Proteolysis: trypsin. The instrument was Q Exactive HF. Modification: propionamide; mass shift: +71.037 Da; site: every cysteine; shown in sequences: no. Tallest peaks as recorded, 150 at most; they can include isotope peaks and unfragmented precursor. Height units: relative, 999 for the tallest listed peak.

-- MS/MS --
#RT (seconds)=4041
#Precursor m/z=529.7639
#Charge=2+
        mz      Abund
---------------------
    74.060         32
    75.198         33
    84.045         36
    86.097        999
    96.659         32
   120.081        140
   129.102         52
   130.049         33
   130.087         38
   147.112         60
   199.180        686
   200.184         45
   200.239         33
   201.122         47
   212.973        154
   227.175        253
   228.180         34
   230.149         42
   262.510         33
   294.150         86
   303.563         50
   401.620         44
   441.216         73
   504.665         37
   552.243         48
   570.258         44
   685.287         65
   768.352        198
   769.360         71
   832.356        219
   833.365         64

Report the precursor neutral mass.
1057.513 Da, the result of (m/z minus 1.00728) times 2.

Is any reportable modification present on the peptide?
Yes, namely deamidation on Q5 and oxidation on M7.

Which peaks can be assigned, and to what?
| m/z | ion |
|---|---|
| 147.11 | y1 |
| 294.15 | y2 |
| 441.22 | y3 |
| 570.26 | y4 |
| 685.29 | y5 |
| 832.36 | y6 |
| 227.18 | b2 |
| 129.10 | y1-18 |
| 130.09 | y1-17 |
| 230.15 | y2-64 |
| 768.35 | y6-64 |
| 199.18 | a2 |
| 86.10 | Imm-L/I |
| 120.08 | Imm-F |
| 200.18 | a2 isotope |
| 228.18 | b2 isotope |
| 769.36 | y6-64 isotope |
| 833.37 | y6 isotope |

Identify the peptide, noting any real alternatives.
1. LLFDQ[+0.9840]FM[+15.9949]K (prob. 0.99)

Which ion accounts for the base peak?
The peak at m/z 86.097 comes from Imm-L/I, that is, the immonium ion of leucine or isoleucine.

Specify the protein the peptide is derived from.
Acyl-coenzyme A thioesterase THEM4 (THEM4, A1A4L1), residues 59 to 66.